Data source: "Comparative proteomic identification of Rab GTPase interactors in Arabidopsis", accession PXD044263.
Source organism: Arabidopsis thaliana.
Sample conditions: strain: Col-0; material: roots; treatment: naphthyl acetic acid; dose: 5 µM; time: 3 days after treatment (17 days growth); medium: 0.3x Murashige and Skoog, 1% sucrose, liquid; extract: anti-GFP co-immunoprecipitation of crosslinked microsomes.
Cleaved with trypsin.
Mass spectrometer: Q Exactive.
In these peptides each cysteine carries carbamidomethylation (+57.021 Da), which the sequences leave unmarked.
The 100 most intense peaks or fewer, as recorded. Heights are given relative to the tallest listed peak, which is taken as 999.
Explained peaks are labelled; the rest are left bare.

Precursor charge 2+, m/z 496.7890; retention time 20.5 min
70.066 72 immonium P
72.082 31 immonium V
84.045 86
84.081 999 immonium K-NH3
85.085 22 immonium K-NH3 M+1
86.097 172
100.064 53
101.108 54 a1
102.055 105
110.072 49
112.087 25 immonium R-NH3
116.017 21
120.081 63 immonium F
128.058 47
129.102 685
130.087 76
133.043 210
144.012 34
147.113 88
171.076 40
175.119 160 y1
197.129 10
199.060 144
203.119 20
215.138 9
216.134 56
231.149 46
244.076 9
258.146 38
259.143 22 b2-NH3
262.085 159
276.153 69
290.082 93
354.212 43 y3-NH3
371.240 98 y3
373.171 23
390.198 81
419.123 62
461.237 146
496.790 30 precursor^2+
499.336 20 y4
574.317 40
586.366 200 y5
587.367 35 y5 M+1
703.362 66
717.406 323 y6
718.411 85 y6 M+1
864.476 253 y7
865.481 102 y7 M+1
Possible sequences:
1. KFMSKPVR - 0.99
PTMs: none
Mass error: -0.3 ppm
Matched intensity: 49%
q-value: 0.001
Measured neutral mass: 991.563 Da
Probable co-eluting peptide: CEEIANEK (2+, m/z 496.72): y1 147.113, y2 276.153, b2 290.082, y3 390.198, b3 419.123, y4 461.237, y5 574.317, y6 703.362